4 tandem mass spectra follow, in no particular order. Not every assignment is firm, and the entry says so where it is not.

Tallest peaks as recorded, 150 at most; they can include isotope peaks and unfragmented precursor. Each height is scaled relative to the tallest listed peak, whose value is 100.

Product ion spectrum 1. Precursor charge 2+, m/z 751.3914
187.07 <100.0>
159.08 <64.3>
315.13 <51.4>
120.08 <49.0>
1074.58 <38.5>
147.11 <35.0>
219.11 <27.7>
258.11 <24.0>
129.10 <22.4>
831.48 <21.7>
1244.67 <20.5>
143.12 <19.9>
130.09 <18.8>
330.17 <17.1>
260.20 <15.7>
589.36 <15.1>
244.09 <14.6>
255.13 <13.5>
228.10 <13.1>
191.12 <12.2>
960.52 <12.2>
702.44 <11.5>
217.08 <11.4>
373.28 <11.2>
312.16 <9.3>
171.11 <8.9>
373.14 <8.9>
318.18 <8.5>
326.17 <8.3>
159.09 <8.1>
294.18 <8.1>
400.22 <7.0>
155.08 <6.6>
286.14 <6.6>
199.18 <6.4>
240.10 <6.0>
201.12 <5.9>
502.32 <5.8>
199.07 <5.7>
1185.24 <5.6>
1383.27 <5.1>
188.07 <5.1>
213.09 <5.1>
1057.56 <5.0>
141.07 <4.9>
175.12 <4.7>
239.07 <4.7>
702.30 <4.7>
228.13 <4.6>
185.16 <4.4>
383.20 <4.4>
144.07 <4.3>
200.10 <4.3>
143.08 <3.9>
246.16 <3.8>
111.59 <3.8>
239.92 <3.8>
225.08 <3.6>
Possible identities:
1. DAAGLNQ[+0.9840]ELSELLK (prob. 98%)
Annotation: 147.11: y1, 260.20: y2, 373.28: y3, 502.32: y4, 589.36: y5, 702.44: y6, 831.48: y7, 960.52: y8, 1074.58: y9, 1244.67: y11, 187.07: b2, 258.11: b3, 315.13: b4, 129.10: y1-H2O, 130.09: y1-NH3, 240.10: b3-H2O, 159.08: a2, 143.08: internal-AA, 143.12: internal-GL-CO, 171.11: internal-GL, 199.07: internal-SE-H2O, 200.10: internal-AAG, 201.12: internal-LS, 217.08: internal-SE, 228.13: internal-LN, 244.09: internal-NQ[+0.9840], 312.16: internal-ELS-H2O, 330.17: internal-ELS, 373.14: internal-NQ[+0.9840]E, 188.07: b2 isotope

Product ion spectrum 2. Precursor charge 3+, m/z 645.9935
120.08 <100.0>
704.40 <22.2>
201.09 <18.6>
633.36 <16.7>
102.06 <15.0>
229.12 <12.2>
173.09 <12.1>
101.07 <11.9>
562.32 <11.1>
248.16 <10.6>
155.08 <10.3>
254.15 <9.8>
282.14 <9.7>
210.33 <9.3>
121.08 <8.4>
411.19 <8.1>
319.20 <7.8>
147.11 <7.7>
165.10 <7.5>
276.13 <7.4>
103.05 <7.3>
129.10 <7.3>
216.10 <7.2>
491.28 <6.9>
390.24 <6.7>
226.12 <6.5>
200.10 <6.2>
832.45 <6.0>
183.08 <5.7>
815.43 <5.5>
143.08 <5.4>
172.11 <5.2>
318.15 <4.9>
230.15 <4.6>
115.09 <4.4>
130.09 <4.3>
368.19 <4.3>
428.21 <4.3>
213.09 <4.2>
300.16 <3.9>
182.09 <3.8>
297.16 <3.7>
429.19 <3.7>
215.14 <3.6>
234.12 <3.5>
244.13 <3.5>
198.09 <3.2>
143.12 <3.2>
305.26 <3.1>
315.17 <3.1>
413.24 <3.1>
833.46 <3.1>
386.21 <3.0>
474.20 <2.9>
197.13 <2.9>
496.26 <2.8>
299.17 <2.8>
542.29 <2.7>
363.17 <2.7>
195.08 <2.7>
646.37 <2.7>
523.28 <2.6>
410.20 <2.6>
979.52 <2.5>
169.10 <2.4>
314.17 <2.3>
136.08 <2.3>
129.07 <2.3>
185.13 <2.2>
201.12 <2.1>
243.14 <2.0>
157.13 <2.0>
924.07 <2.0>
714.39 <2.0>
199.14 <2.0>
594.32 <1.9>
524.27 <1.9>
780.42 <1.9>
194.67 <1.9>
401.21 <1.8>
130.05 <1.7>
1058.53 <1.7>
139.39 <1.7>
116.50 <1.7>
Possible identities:
1. QAVEIAETN[+0.9840]FQAAATAATK (prob. 90%)
2. Q[+0.9840]AVEIAETNFQAAATAATK (prob. 5%)
The peaks do not settle the modification site.
Annotation, assuming the first: 147.11: y1, 248.16: y2, 319.20: y3, 390.24: y4, 491.28: y5, 562.32: y6, 633.36: y7, 704.40: y8, 979.52: y10, 200.10: b2, 299.17: b3, 428.21: b4, 129.10: y1-H2O, 130.09: y1-NH3, 230.15: y2-H2O, 815.43: y9-NH3, 182.09: b2-H2O, 183.08: b2-NH3, 282.14: b3-NH3, 411.19: b4-NH3, 524.27: b5-NH3, 101.07: a1, 172.11: a2, 115.09: internal-AA-CO, 143.08: internal-AA, 155.08: internal-AT-H2O, 157.13: internal-IA-CO, 173.09: internal-AT, 185.13: internal-IA, 201.09: internal-AE, 201.12: internal-VE-CO, 215.14: internal-EI-CO, 226.12: internal-AAT-H2O, 229.12: internal-VE, 243.14: internal-EI, 244.13: internal-AAT, 276.13: internal-FQ, 300.16: internal-AVE, 314.17: internal-EIA, 315.17: internal-AAAT, 102.06: imm E, 120.08: imm F, 121.08: imm F isotope

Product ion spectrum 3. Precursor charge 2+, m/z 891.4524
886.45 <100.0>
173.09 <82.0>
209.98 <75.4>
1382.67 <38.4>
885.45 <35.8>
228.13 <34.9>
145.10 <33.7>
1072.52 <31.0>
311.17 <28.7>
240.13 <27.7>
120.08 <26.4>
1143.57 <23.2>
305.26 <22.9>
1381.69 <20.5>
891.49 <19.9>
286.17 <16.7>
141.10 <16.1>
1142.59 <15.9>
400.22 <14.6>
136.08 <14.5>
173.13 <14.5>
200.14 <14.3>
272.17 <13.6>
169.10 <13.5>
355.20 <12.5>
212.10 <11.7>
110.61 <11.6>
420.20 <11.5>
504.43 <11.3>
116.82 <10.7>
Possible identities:
1. TALNPAAAWPFPTGN[+0.9840]RP (prob. 90%)
Annotation: 272.17: y2, 886.45: y8, 1072.52: y9, 1143.57: y10, 1382.67: y13, 173.09: b2, 286.17: b3, 400.22: b4, 145.10: a2, 141.10: internal-PA-CO, 169.10: internal-PA, 200.14: internal-LN-CO, 212.10: internal-NP, 228.13: internal-LN, 240.13: internal-PAA, 311.17: internal-PAAA, 120.08: imm F

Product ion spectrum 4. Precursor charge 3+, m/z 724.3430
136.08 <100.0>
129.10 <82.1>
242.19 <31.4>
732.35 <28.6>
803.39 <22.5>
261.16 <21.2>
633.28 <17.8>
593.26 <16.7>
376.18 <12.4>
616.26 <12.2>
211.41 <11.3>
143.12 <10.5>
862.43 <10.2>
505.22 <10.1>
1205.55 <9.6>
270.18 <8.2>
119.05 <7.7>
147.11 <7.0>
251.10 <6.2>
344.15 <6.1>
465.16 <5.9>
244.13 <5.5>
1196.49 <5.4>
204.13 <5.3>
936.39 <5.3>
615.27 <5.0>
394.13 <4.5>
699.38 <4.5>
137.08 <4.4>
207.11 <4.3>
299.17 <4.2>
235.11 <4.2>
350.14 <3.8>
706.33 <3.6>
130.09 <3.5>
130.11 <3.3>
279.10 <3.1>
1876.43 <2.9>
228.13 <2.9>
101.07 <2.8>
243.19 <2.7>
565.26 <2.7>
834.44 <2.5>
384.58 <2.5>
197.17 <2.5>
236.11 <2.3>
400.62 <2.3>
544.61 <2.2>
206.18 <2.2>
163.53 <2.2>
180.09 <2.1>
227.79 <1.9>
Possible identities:
1. [+57.0215]-VLKDEGYIDDYAVQEDGGK (prob. 70%)
Annotation: 147.11: y1, 204.13: y2, 261.16: y3, 376.18: y4, 505.22: y5, 633.28: y6, 732.35: y7, 803.39: y8, 270.18: b2, 699.38: b6, 862.43: b7, 130.09: y1-NH3, 244.13: y3-NH3, 615.27: y6-H2O, 616.26: y6-NH3, 129.10: a1, 242.19: a2, 834.44: a7, 207.11: internal-YA-CO, 228.13: internal-VQ, 235.11: internal-YA, 251.10: internal-DY-CO, 279.10: internal-DY, 299.17: internal-AVQ, 344.15: internal-IDD, 350.14: internal-EGY, 394.13: internal-DDY, 465.16: internal-DEGY, 101.07: imm Q, 136.08: imm Y, 130.11: a1 isotope, 137.08: imm Y isotope, 243.19: a2 isotope

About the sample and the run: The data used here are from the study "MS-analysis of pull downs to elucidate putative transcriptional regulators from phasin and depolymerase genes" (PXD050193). The sample is from Cupriavidus necator H16. Recorded for this sample: strain: Re2058/pCB113 (derived from H16); material: promoter pull-down eluate from crude protein extract; medium: mineral salts medium with canola oil and urea; treatment: promoter DNA pull-down. The protein sample was treated with trypsin for digestion. Which instrument? Q Exactive HF. Note that fragments of known charge are reported as if singly charged.